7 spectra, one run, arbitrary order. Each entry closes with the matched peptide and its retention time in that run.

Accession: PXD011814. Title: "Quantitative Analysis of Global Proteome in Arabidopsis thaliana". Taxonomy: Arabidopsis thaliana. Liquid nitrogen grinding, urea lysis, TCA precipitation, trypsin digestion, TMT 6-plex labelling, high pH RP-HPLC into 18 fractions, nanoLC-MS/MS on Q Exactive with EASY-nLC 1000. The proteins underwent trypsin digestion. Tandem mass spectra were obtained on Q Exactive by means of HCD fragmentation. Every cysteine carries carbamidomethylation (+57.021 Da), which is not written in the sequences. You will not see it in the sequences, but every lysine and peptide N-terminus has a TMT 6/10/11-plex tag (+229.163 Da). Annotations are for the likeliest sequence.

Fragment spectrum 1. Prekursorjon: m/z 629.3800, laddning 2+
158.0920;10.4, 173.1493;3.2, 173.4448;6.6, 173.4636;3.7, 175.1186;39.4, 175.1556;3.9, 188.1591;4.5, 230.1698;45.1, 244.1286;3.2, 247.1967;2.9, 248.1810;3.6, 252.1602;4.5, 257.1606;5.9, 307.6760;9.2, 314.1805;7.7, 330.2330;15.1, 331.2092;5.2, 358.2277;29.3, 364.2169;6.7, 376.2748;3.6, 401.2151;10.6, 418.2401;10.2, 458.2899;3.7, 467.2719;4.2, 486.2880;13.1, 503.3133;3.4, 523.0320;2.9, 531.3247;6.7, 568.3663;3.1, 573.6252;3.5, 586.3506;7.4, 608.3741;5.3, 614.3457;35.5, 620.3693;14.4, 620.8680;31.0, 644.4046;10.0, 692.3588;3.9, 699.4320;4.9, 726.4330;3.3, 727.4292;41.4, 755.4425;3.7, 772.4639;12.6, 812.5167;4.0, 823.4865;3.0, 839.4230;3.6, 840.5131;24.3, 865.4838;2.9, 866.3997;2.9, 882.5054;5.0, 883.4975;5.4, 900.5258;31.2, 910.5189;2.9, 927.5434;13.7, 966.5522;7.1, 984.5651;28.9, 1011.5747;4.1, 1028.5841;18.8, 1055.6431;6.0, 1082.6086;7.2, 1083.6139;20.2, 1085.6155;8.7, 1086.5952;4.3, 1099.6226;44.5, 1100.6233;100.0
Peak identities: y(1) at 175.1186, y(3) at 331.2092, y(4) at 418.2401, y(5) at 531.3247, y(6) at 644.4046, y(7) at 772.4639, y(8) at 900.5258, b(1) at 358.2277, b(2) at 486.2880, b(3) at 614.3457, b(4) at 727.4292, b(5) at 840.5131, b(6) at 927.5434, b(7) at 984.5651, y(1)-NH3 at 158.0920, y(2)-NH3 at 257.1606, y(3)-NH3 at 314.1805, y(4)-NH3 at 401.2151, y(7)-NH3 at 755.4425, y(8)-NH3 at 883.4975, b(5)-NH3 at 823.4865, b(6)-NH3 at 910.5189, b(7)-H2O at 966.5522, a(1) at 330.2330, a(2) at 458.2899, a(3) at 586.3506, a(4) at 699.4320, a(5) at 812.5167, p-H2O 2+ at 620.3693, p-NH3 2+ at 620.8680, internal SGV at 244.1286, cleaved tag at 230.1698
Possible identities:
1. QQQLLSGVR (prob. 99%)
Eluted at 19.3 min

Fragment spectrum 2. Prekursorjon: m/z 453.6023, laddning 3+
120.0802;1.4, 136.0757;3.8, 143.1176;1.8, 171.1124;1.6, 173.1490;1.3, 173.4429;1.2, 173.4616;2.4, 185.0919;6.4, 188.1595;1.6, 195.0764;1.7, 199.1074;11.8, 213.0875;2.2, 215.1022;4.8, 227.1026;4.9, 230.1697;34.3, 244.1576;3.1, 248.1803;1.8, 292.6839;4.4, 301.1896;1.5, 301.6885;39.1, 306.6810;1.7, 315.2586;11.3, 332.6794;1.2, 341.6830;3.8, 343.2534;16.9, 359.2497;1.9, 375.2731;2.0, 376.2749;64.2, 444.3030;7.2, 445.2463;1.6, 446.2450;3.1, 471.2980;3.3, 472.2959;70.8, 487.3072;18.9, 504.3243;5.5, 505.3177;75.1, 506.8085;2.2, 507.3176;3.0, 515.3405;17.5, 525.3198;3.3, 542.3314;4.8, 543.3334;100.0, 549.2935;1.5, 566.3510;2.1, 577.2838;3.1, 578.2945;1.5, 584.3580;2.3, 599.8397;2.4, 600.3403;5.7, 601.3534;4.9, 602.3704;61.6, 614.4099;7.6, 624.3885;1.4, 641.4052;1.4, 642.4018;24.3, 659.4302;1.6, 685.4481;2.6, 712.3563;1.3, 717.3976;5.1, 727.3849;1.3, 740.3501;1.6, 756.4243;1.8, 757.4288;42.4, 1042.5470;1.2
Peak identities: y(1) at 376.2749, y(2) at 505.3177, y(3) at 602.3704, y(3) 2+ at 301.6885, y(4) at 717.3976, b(1) at 343.2534, b(2) at 472.2959, b(3) at 543.3334, b(4) at 642.4018, b(5) at 757.4288, y(1)-NH3 at 359.2497, y(2)-H2O at 487.3072, y(2)-H2O 2+ at 244.1576, y(3)-H2O at 584.3580, y(3)-H2O 2+ at 292.6839, b(3)-H2O at 525.3198, b(4)-H2O at 624.3885, a(1) at 315.2586, a(2) at 444.3030, a(3) at 515.3405, a(4) at 614.4099, internal AV-CO at 143.1176, internal AV at 171.1124, internal DP-CO at 185.0919, internal PE-CO at 199.1074, internal DP at 213.0875, internal VD at 215.1022, internal PE at 227.1026, cleaved tag at 230.1697
Possible identities:
1. IEAVDPEK (prob. 99%)
Eluted at 21.0 min

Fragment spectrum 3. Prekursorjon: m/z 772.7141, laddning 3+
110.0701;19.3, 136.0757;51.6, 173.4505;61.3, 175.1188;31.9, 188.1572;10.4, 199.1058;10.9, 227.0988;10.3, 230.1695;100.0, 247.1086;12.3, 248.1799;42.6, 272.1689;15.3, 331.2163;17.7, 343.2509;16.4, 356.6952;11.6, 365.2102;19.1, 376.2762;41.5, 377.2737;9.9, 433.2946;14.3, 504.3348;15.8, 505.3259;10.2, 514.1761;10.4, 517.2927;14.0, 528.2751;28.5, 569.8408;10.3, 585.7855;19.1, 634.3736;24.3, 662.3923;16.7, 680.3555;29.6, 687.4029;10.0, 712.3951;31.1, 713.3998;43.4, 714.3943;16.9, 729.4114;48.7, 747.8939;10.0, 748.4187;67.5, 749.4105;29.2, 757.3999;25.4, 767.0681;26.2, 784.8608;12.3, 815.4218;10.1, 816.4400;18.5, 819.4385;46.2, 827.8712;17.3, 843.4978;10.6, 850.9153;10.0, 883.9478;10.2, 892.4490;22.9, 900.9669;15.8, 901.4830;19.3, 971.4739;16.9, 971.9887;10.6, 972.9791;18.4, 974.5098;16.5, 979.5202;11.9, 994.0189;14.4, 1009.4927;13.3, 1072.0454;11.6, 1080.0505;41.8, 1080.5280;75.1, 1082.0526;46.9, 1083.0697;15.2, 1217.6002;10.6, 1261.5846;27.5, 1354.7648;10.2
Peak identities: y(1) at 175.1188, y(2) at 272.1689, y(6) at 729.4114, y(6) 2+ at 365.2102, y(8) 2+ at 528.2751, y(9) 2+ at 585.7855, y(13) 2+ at 784.8608, b(1) at 343.2509, b(3) at 634.3736, b(4) at 748.4187, b(6) at 974.5098, b(9) at 1261.5846, y(6)-NH3 at 712.3951, y(6)-NH3 2+ at 356.6952, internal PEGDD at 514.1761, imm. Y at 136.0757, cleaved tag at 230.1695
Possible identities:
1. LYQNPEGDDYYPFGRPR (prob. 99%)
Eluted at 25.7 min

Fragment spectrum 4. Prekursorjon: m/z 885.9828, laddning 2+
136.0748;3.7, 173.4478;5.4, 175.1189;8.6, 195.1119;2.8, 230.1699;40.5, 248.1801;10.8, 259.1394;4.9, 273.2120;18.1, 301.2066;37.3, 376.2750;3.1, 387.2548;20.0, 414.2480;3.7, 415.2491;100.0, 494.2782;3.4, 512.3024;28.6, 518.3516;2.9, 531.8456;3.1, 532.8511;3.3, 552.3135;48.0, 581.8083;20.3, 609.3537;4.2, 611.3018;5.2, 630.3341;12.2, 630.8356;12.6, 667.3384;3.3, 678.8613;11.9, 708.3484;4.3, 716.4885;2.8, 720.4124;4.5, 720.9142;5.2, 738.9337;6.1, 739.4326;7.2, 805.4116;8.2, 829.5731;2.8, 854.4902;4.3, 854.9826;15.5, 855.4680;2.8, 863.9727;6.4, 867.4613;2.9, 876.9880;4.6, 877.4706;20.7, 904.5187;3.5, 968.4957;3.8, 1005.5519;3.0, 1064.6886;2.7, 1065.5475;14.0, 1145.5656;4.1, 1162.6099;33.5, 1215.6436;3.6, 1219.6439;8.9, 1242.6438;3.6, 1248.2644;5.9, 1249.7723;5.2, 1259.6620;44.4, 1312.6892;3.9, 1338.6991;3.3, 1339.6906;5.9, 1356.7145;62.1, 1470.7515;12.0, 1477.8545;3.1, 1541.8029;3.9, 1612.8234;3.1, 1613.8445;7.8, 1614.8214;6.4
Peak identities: y(1) at 175.1189, y(4) at 552.3135, y(5) at 667.3384, y(7) at 867.4613, y(8) at 968.4957, y(9) at 1065.5475, y(10) at 1162.6099, y(10) 2+ at 581.8083, y(11) at 1259.6620, y(11) 2+ at 630.3341, y(12) at 1356.7145, y(12) 2+ at 678.8613, y(13) at 1470.7515, b(1) at 301.2066, b(2) at 415.2491, b(3) at 512.3024, b(4) at 609.3537, b(8) at 1005.5519, b(10) at 1219.6439, y(2)-NH3 at 259.1394, y(11)-NH3 at 1242.6438, y(12)-H2O at 1338.6991, y(12)-NH3 at 1339.6906, a(1) at 273.2120, a(2) at 387.2548, p-NH3 2+ at 877.4706, internal PP at 195.1119, internal PPTTVD at 611.3018, imm. Y at 136.0748, cleaved tag at 230.1699, y(11) 2+ M+1 at 630.8356
Possible identities:
1. ANPPPPTTVDYITR (prob. 99%)
Eluted at 21.4 min

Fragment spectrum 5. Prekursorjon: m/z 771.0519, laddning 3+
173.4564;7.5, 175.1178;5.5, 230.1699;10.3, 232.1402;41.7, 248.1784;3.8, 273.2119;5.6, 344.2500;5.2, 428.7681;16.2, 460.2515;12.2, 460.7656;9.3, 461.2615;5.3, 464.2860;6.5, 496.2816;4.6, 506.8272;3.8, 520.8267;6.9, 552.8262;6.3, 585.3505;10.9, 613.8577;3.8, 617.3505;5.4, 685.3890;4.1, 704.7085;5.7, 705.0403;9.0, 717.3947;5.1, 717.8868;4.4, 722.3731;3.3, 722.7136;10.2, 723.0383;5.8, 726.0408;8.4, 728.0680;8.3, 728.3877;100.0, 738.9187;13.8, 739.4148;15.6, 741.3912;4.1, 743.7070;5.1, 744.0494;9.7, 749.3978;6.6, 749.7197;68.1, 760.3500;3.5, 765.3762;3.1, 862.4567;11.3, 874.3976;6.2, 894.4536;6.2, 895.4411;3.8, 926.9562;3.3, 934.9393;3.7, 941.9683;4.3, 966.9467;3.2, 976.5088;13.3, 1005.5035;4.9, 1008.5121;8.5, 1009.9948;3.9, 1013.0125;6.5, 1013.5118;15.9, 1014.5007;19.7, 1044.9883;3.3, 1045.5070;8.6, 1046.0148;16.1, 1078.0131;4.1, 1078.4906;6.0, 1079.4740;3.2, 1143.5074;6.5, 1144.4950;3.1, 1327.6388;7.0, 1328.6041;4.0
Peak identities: y(1) at 175.1178, y(2) at 232.1402, y(4) at 460.2515, y(7) at 760.3500, y(8) at 874.3976, b(4) 2+ at 460.7656, b(5) 2+ at 496.2816, b(6) 2+ at 552.8262, b(7) 2+ at 617.3505, a(1) at 273.2119, p-CH4SO 3+ at 749.7197, p-NH3 3+ at 765.3762, cleaved tag at 230.1699
Possible identities:
1. AM[Oxidation]KDAIEGM[Oxidation]NGQDLDGR (prob. 99%)
Eluted at 16.4 min

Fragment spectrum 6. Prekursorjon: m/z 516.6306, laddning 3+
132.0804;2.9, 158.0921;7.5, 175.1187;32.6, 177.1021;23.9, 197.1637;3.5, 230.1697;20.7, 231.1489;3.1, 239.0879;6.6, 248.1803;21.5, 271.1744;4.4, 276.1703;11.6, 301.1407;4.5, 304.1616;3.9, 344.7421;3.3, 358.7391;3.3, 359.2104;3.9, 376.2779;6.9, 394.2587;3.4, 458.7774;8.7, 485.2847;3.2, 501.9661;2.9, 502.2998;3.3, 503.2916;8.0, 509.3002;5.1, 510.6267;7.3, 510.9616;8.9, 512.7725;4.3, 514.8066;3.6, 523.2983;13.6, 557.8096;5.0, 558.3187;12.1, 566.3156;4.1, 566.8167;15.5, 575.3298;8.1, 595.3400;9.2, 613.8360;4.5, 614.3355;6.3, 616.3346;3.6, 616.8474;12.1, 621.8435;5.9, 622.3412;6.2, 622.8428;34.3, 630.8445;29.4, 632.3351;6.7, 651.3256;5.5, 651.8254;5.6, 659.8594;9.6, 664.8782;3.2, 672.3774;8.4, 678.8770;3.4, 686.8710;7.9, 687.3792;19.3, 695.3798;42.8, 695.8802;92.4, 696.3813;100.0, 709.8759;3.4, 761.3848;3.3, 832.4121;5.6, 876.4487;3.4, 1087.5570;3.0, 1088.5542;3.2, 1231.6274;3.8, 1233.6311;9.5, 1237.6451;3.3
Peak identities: y(1) at 175.1187, y(4) at 503.2916, y(5) at 632.3351, y(6) at 761.3848, y(7) at 832.4121, y(8) 2+ at 595.3400, b(1) at 359.2104, b(2) 2+ at 358.7391, b(3) 2+ at 394.2587, b(4) 2+ at 458.7774, b(5) 2+ at 523.2983, b(6) 2+ at 566.8167, b(7) 2+ at 630.8445, b(8) 2+ at 687.3792, y(1)-NH3 at 158.0921, y(2)-NH3 at 271.1744, y(4)-H2O at 485.2847, b(6)-H2O 2+ at 557.8096, b(7)-H2O 2+ at 621.8435, b(8)-NH3 2+ at 678.8770, p-H2O 3+ at 510.6267, p-NH3 3+ at 510.9616, cleaved tag at 230.1697, b(7)-H2O 2+ M+1 at 622.3412
Possible identities:
1. EKAEESQLR (prob. 99%)
Eluted at 12.7 min

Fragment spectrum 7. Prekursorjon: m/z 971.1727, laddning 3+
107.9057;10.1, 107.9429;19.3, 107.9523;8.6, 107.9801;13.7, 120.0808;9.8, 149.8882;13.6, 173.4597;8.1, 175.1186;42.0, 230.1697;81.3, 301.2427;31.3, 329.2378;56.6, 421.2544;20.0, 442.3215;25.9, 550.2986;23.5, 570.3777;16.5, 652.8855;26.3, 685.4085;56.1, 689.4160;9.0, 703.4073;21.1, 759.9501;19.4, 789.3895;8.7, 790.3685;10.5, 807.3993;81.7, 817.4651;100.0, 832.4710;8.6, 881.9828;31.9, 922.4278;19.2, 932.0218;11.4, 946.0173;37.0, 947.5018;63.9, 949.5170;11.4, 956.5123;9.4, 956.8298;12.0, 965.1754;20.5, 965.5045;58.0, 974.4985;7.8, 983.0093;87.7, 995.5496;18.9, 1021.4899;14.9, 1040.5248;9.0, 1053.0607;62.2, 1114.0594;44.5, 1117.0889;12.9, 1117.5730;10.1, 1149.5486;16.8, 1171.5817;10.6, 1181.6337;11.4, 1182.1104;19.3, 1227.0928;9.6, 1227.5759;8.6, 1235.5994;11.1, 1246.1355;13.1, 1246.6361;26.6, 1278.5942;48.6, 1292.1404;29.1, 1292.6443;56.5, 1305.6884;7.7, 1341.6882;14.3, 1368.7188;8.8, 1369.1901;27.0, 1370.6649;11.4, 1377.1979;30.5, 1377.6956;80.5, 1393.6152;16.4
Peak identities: y(1) at 175.1186, y(3) at 421.2544, y(4) at 550.2986, y(6) at 807.3993, y(7) at 922.4278, y(8) at 1021.4899, y(9) at 1149.5486, y(10) at 1278.5942, y(11) at 1393.6152, y(14) 2+ at 983.0093, y(15) 2+ at 1040.5248, y(16) 2+ at 1114.0594, y(17) 2+ at 1171.5817, y(18) 2+ at 1235.5994, y(19) 2+ at 1292.1404, b(1) at 329.2378, b(2) at 442.3215, b(3) at 570.3777, b(4) at 685.4085, b(5) at 832.4710, b(6) at 947.5018, b(7) 2+ at 652.8855, b(8) 2+ at 703.4073, b(9) 2+ at 759.9501, b(10) 2+ at 817.4651, b(11) 2+ at 881.9828, b(12) 2+ at 946.0173, b(13) 2+ at 995.5496, b(14) 2+ at 1053.0607, b(15) 2+ at 1117.0889, b(17) 2+ at 1246.1355, b(19) 2+ at 1369.1901, y(6)-H2O at 789.3895, y(6)-NH3 at 790.3685, y(14)-NH3 2+ at 974.4985, y(18)-NH3 2+ at 1227.0928, a(1) at 301.2427, p-H2O 3+ at 965.1754, p-NH3 3+ at 965.5045, imm. F at 120.0808, cleaved tag at 230.1697, b(17) 2+ M+1 at 1246.6361, y(19) 2+ M+1 at 1292.6443
Possible identities:
1. VLQDFDKTLDEQVDQEEFVR (prob. 99%)
Eluted at 32.7 min